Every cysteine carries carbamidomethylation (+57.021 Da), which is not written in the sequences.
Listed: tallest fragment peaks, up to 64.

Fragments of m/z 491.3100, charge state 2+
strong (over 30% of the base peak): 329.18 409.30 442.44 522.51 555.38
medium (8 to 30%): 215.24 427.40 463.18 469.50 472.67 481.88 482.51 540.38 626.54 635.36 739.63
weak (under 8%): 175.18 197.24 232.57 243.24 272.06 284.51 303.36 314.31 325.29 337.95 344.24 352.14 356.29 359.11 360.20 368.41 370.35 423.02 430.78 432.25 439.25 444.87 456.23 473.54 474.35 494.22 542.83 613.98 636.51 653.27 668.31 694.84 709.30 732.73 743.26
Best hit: EILAIIPGR [firm, 99%]
Mods: none | Calculated mass: 980.6019 Da | Error: +3.6 ppm | Intensity explained: 77% | Backbone bonds with an ion: 6 of 8 | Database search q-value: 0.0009 | Protein match: Transaldolase (M408DRAFT_67204, A0A0C2XL39) | Position in protein: 85-93
Identified fragments: y4 442.44, y3 329.18, b5-18 522.51, y5 555.38, b4-18 409.30, y6 626.54, b6-18 635.36, b5 540.38, y7 739.63, b4 427.40, a2 215.24, p-18(2+) 482.51, y7(2+) 370.35, b3 356.29, b6-18 isotope 636.51, y1 175.18, b2 243.24

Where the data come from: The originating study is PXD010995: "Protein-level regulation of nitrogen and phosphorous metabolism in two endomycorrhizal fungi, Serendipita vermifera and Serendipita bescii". The biological source of the sample is Serendipita vermifera MAFF 305830. Recorded for this sample: method: 2D LC-MS/MS, LTQ Orbitrap. The protease here was trypsin. Fragments were measured at unit resolution, so match them within 0.5 m/z.